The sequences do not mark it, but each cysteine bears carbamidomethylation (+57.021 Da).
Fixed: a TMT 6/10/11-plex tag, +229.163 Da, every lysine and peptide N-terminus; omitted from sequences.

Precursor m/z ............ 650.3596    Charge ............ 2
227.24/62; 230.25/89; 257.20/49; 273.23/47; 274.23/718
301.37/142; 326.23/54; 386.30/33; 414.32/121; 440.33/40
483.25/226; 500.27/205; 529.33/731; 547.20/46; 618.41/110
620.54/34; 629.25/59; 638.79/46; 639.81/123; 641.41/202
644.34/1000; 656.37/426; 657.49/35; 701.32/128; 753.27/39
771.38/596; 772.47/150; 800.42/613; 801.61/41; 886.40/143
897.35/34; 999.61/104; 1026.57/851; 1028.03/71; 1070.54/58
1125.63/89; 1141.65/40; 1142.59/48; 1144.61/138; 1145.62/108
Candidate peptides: {"AIDDGVPEVR": "almost certain, 99%"}
Precursor error: +1.0 ppm
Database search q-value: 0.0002
Species: Paratrimastix pyriformis
Precursor neutral mass: 1298.705 Da
Fragment matches: y2-NH3 (257.20), a1 (273.23), y2 (274.23), b1 (301.37), b2 (414.32), y4-NH3 (483.25), y4 (500.27), b3 (529.33), parent-H2O²⁺ (641.41), b4 (644.34), y6 (656.37), y6+i (657.49), b5 (701.32), y7-H2O (753.27), y7 (771.38), y7+i (772.47), b6 (800.42), b6+i (801.61), y8 (886.40), b7 (897.35), y9 (999.61), b8 (1026.57), b9 (1125.63)

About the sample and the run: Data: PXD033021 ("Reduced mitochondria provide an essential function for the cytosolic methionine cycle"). Species: Paratrimastix pyriformis. Experimental condition: material: cells; tmt channels: differential centrifugation subcellular fractions (LOPIT). Digestion enzyme: trypsin. Mass spectrometer Orbitrap Fusion, fragmentation CID. Expect fragment mass errors of up to 0.5 m/z.